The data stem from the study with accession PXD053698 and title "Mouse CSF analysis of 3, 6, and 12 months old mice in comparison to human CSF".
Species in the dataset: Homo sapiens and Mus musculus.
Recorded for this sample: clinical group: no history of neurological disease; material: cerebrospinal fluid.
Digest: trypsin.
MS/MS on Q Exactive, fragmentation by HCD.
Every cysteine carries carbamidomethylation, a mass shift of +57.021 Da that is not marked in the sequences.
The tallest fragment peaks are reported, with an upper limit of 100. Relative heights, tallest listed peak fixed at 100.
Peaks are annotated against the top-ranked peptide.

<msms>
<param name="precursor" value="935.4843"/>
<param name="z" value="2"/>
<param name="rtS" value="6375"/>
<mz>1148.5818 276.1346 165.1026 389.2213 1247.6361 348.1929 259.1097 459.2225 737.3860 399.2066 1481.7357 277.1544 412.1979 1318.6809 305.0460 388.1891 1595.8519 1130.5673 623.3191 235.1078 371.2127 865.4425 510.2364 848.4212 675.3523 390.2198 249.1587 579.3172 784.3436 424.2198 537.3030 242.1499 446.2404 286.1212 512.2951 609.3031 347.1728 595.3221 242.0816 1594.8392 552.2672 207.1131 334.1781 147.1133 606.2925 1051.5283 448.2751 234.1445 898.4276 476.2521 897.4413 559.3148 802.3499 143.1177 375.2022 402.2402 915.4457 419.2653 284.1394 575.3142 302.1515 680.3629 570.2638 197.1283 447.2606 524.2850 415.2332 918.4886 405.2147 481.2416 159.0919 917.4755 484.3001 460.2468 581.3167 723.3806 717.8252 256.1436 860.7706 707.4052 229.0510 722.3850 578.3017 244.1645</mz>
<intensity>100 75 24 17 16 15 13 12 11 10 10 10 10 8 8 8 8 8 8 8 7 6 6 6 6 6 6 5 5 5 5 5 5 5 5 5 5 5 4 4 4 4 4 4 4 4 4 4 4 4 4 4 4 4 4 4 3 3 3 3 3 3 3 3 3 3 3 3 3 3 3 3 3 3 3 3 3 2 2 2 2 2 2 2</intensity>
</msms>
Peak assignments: y1 at 147.1133; imm. W at 159.0919; internal VP at 197.1283; internal YA-CO at 207.1131; y2 at 234.1445; internal YA at 235.1078; internal QI at 242.1499; internal IY-CO at 249.1587; internal PW-CO at 256.1436; b2-NH3 at 259.1097; b2 at 276.1346; internal IY at 277.1544; internal PW at 284.1394; internal YAV at 334.1781; internal IYA at 348.1929; b3-H2O at 371.2127; b3 at 389.2213; internal QIY at 405.2147; internal PWQ at 412.1979; y8-H2O²⁺ at 424.2198; internal IYAV at 447.2606; y4 at 448.2751; internal QIYA at 476.2521; internal PWQGT at 570.2638; y5 at 579.3172; a5 at 595.3221; b5-NH3 at 606.2925; b5 at 623.3191; y6 at 680.3629; b6 at 722.3850; y7 at 737.3860; y8-NH3 at 848.4212; y8 at 865.4425; y9 at 1051.5283; y10-H2O at 1130.5673; y10 at 1148.5818; y11 at 1247.6361; y12 at 1318.6809; y13 at 1481.7357; y14 at 1594.8392; y14 isotope at 1595.8519
Best hit: FQIYAVPWQGTMTLSK (99%)
Mods: none; Monoisotopic mass: 1868.9495 Da; Precursor error: +2.4 ppm; Matched intensity: 68%; Bonds covered: 13 of 15; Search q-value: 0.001; From protein: Cystatin-C (CST3, P01034); Residues: 125-140; Species: Homo sapiens; Peptide ends: one end was not made by the enzyme; Order not shown by the fragments: F1-Q2, T13-L14